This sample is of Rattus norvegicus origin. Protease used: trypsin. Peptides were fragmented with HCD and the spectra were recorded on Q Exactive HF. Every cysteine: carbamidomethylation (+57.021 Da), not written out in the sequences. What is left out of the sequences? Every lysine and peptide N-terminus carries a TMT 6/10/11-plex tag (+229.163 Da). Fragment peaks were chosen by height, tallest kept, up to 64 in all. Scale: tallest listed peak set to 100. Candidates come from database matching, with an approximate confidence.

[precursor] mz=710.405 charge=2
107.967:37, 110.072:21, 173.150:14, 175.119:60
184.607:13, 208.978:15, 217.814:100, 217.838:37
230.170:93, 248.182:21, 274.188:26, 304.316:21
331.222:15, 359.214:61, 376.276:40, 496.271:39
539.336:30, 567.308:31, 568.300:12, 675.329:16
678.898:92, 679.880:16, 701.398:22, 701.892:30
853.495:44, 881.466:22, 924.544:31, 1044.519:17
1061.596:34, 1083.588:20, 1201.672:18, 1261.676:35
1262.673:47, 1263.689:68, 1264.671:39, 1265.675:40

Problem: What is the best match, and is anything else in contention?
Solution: {"EHASNIYK": "firm, 99%"}

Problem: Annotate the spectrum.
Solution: H immonium (110.072) | intact tag (230.170) | a1 (331.222) | b1 (359.214) | y1 (376.276) | b2 (496.271) | y2 (539.336) | b3 (567.308) | p-H2O^2 (701.398) | p-NH3^2 (701.892) | y5 (853.495) | b6 (881.466) | y6 (924.544) | b7 (1044.519) | y7 (1061.596)

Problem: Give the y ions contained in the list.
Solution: y1, y2, y5, y6 and y7.